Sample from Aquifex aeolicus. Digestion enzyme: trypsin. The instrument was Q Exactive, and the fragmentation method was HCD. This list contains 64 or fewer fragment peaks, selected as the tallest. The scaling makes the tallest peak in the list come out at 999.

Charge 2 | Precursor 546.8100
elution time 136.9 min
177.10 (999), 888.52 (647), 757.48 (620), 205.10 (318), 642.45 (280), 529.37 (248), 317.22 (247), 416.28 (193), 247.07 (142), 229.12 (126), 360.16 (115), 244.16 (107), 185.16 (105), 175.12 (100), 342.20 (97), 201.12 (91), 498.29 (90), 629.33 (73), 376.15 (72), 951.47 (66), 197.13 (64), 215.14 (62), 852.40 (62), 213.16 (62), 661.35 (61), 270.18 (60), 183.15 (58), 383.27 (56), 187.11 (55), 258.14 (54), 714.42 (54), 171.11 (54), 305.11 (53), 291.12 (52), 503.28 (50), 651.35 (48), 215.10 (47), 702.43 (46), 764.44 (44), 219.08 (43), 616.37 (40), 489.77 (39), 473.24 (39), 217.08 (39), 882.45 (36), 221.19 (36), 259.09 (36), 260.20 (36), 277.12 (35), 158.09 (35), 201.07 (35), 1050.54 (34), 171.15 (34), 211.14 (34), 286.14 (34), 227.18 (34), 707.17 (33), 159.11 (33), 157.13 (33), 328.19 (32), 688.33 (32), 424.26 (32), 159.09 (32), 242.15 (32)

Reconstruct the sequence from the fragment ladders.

The precursor appears at m/z 546.8100 with charge 2+; its neutral mass is 1091.605 Da.

With water plus a proton (19.018) as the starting point, the y ladder from the C-terminus reads:
y2 260.20: +241.18 = a gap, perhaps K + L/I
y3 317.22: +57.02 = G
y4 416.28: +99.06 = V
y5 529.37: +113.09 = L/I
y6 642.45: +113.08 = L/I
y7 757.48: +115.03 = D
y8 888.52: +131.04 = M
Spacing between the final y ion and MH+: 204.09 = a gap, perhaps F + G

These singly charged ions give only part of the sequence: [gap 204.09]MDLLVG[gap 241.18]. Mass does not tell L from I, so L stands for either.

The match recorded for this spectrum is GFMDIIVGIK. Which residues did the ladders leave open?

204.09 = GF (calculated 204.090)
241.18 = IK (calculated 241.179)
Whole peptide: calculated 1091.605 Da, measured 1091.605.

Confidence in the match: almost certain, 99%
Fragment annotation: [(177.10, "a2"), (888.52, "y8"), (757.48, "y7"), (205.10, "b2"), (642.45, "y6"), (529.37, "y5"), (317.22, "y3"), (416.28, "y4"), (247.07, "int. MD"), (229.12, "int. DI"), (360.16, "int. MDI"), (185.16, "int. IV-CO"), (342.20, "int. DII"), (201.12, "int. DI-CO"), (213.16, "int. IV"), (270.18, "int. IVG"), (383.27, "int. IIVG"), (171.11, "int. GI"), (219.08, "int. MD-CO"), (473.24, "int. MDII"), (260.20, "y2"), (227.18, "int. II")]